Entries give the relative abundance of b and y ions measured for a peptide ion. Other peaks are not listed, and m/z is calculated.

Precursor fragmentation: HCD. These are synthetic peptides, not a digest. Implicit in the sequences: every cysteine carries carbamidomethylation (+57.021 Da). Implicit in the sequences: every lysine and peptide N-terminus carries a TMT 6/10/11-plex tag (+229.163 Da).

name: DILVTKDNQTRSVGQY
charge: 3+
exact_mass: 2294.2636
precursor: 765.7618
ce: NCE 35
mass_to_charge: [182.081,310.140,345.197,367.161,458.281,466.230,553.262,564.873,571.365,622.387,670.434,679.408,709.363,743.438,762.902,771.481,793.961,810.410,813.426,862.960,872.012,915.528,919.502,938.469,965.062,976.044,993.573,1052.512,1057.602,1167.539,1524.797,1625.844]
intensity: [1200,500,10000,400,4800,100,100,1700,5698,7100,2800,1400,600,1899,600,900,1000,500,1300,1100,200,400,1200,500,300,1600,300,3799,200,700,200,300]
label: ["y1","y2","b1","y3","b2","y4","y5","b6^2","b3","b7^2","b4","b8^2","y6","b9^2","y11^2","b5","b10^2","y7","y12^2","y13^2","b11^2","b12^2","y14^2","y8","b13^2","y15^2","b14^2","y9","b15^2","y10","y11","y12"]

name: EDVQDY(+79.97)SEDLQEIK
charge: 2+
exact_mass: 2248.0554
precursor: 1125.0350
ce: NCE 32
mass_to_charge: [359.213,376.276,474.240,489.360,573.308,618.402,701.367,746.461,816.394,859.545,974.572,1059.423,1146.455,1190.647,1390.525,1433.676,1503.609,1548.703,1760.710,1775.830]
intensity: [2700,10000,7300,5000,3799,2100,2100,2000,6499,5298,1200,800,700,1100,3000,2300,1000,900,1400,1600]
label: ["b1","y1","b2","y2","b3","y3","b4","y4","b5","y5","y6","b6","b7","y8","b9","y9","b10","y10","b12","y12"]

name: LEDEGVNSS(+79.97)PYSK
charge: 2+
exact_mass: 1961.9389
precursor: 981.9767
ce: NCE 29
mass_to_charge: [343.254,376.276,463.308,472.297,587.324,716.366,723.424,773.388,872.456,986.499,1073.531,1091.497,1247.587,1376.630]
intensity: [1600,3899,2500,1300,5601,2100,10000,1200,2300,2400,400,500,300,500]
label: ["b1","y1","y2","b2","b3","b4","y4","b5","b6","b7","b8","y7","y9","y10"]

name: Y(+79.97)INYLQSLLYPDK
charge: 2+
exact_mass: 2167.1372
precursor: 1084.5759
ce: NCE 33
mass_to_charge: [376.276,473.200,491.303,586.284,588.355,700.327,751.419,863.390,864.503,976.474,1064.619,1104.533,1191.565,1192.677,1304.649,1305.762,1417.733,1468.825,1580.796,1582.868,1792.876]
intensity: [6201,1899,400,1100,10000,1400,4600,1700,1899,2100,1700,1899,300,900,500,900,2100,400,1801,400,500]
label: ["y1","b1","y2","b2","y3","b3","y4","b4","y5","b5","y7","b6","b7","y8","b8","y9","b9","y10","b10","y11","b12"]

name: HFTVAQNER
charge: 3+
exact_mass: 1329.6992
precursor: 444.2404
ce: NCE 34
mass_to_charge: [175.119,184.118,257.652,308.176,357.710,367.229,418.204,514.298,546.263,615.345,617.300,716.369,817.416]
intensity: [3301,600,1600,5400,800,8501,2300,2600,3999,3401,10000,3799,1100]
label: ["y1","b1^2","b2^2","b3^2","b4^2","b1","y3","b2","y4","b3","y5","y6","y7"]

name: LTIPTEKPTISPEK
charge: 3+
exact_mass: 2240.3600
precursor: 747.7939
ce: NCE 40
mass_to_charge: [301.689,343.254,376.276,444.302,505.318,557.386,602.371,621.397,669.924,679.426,689.403,720.447,743.948,755.486,776.989,794.472,802.487,820.505,842.998,884.529,899.540,903.535,933.553,950.064,1000.588,1241.787,1357.846,1684.989]
intensity: [200,5601,4099,10000,600,5601,6602,2100,300,1500,5298,1000,400,500,500,300,1100,500,3999,1200,800,700,100,400,4800,200,200,200]
label: ["y3^2","b1","y1","b2","y2","b3","y3","b7^2","b8^2","y8^2","y4","b9^2","y9^2","b5","b10^2","y10^2","y5","b11^2","y11^2","b6","y12^2","y6","b13^2","y13^2","y7","b7","y8","y11"]

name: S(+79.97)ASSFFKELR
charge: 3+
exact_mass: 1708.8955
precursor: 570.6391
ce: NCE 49
mass_to_charge: [175.119,288.203,397.169,417.246,461.290,468.206,578.340,621.856,657.374,921.572,1068.640]
intensity: [10000,7700,600,700,400,200,200,300,200,200,200]
label: ["y1","y2","b1","y3","y5^2","b2","y7^2","y8^2","y9^2","y5","y6"]

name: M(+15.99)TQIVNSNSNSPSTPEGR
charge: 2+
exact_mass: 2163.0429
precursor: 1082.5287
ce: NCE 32
mass_to_charge: [175.119,232.140,361.183,377.206,458.236,478.253,559.283,606.312,646.315,719.396,743.368,818.464,830.400,932.507,944.443,1019.539,1031.475,1133.582,1145.518,1220.614,1232.550,1334.657,1346.593,1421.689,1445.661,1558.746,1686.804,1787.852]
intensity: [1857,8428,428,4285,10000,1428,2000,3857,571,4429,6855,3857,3000,1714,1714,1285,2142,857,1714,571,2428,571,4285,1000,3713,1143,571,714]
label: ["y1","y2","y3","b1","y4","b2","y5","b3","y6","b4","y7","b5","y8","b6","y9","b7","y10","b8","y11","b9","y12","b10","y13","b11","y14","y15","y16","y17"]

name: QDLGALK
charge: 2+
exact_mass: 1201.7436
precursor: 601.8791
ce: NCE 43
mass_to_charge: [358.229,376.276,473.256,489.360,560.397,586.340,617.418,643.361,714.398,730.502,827.482,845.529]
intensity: [2900,5898,10000,2200,900,1801,2400,2800,2800,2000,800,1300]
label: ["b1","y1","b2","y2","y3","b3","y4","b4","b5","y5","b6","y6"]

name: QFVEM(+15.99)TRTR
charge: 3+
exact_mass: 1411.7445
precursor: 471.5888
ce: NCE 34
mass_to_charge: [120.081,175.119,216.638,267.161,276.167,340.679,358.229,505.297,528.269,604.366,619.824,733.408]
intensity: [2632,3684,2632,2106,1578,3684,5264,10000,1053,3684,526,3157]
label: ["imm F","y1","y3^2","y4^2","y2","y5^2","b1","b2","y8^2","b3","b8^2","b4"]